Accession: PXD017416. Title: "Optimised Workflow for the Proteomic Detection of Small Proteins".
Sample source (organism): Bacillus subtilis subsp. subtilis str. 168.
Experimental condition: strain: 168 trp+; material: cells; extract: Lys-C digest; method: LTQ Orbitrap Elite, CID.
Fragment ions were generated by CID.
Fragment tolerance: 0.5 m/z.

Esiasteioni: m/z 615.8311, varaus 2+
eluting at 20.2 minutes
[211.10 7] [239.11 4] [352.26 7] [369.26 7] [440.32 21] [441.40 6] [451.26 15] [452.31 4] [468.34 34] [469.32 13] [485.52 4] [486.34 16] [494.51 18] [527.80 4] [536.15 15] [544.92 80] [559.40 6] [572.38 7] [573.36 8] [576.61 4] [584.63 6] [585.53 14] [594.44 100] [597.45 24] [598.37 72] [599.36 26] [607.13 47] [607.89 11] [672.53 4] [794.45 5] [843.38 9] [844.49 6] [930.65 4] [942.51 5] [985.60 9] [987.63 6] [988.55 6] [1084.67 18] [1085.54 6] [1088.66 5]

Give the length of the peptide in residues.
12 residues in total.

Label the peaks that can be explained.
| m/z | ion |
|---|---|
| 672.53 | y6 |
| 843.38 | y8 +GN |
| 930.65 | y9 +S |
| 987.63 | y10 +G |
| 494.51 | y10++ |
| 1088.66 | y11 +T |
| 544.92 | y11++ |
| 559.40 | b6 |
| 985.60 | b10 |
| 1084.67 | b11 +V |
| 536.15 | y11-H2O++ |
| 607.13 | parent-H2O++ |
| 844.49 | y8 isotope |
| 1085.54 | b11 isotope |

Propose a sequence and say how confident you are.
[+43.0058]-VTGSGNNGRVVK
Probability correct: 85%

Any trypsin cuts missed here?
1; cleavage was missed after R9.